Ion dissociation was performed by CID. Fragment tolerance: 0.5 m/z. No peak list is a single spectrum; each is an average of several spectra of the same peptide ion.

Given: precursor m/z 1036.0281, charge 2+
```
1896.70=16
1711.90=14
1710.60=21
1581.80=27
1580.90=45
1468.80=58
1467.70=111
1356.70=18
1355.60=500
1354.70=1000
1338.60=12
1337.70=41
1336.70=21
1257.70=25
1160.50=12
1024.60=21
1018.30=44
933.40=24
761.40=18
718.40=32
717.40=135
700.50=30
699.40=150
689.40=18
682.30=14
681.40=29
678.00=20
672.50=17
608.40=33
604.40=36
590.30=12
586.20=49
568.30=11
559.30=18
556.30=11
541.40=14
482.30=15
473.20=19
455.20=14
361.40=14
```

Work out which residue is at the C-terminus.
Arginine (R).

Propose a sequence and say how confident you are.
{"SGC(cam)SVILPPINGDSDVVSVR": "99%"}

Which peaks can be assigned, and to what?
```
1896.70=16 [?]
1711.90=14 [?]
1710.60=21 [?]
1581.80=27 [y15+i]
1580.90=45 [y15]
1468.80=58 [y14+i]
1467.70=111 [y14]
1356.70=18 [?]
1355.60=500 [y13+i]
1354.70=1000 [y13]
1338.60=12 [y13-NH3+i]
1337.70=41 [y13-NH3]
1336.70=21 [y13-H2O]
1257.70=25 [y12]
1160.50=12 [?]
1024.60=21 [b10]
1018.30=44 [?]
933.40=24 [y9]
761.40=18 [y7]
718.40=32 [b7+i]
717.40=135 [b7]
700.50=30 [b7-H2O+i]
699.40=150 [b7-H2O]
689.40=18 [?]
682.30=14 [?]
681.40=29 [?]
678.00=20 [?]
672.50=17 [?]
608.40=33 [?]
604.40=36 [b6]
590.30=12 [?]
586.20=49 [b6-H2O]
568.30=11 [?]
559.30=18 [y5]
556.30=11 [?]
541.40=14 [y5-H2O]
482.30=15 [?]
473.20=19 [b5-H2O]
455.20=14 [?]
361.40=14 [?]
```

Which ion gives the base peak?
Ion y13 is the peak at m/z 1354.70: the last 13 residues (PPINGDSDVVSVR), charge 1+.

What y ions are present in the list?
y5, y7, y9, y12, y13, y14 and y15.

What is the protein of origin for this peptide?
Vigilin 1 (vgl1, O59810), residues 446 to 465.

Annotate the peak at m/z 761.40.
That's y7 at m/z 761.40, in other words the last 7 residues (SDVVSVR), charge 1+.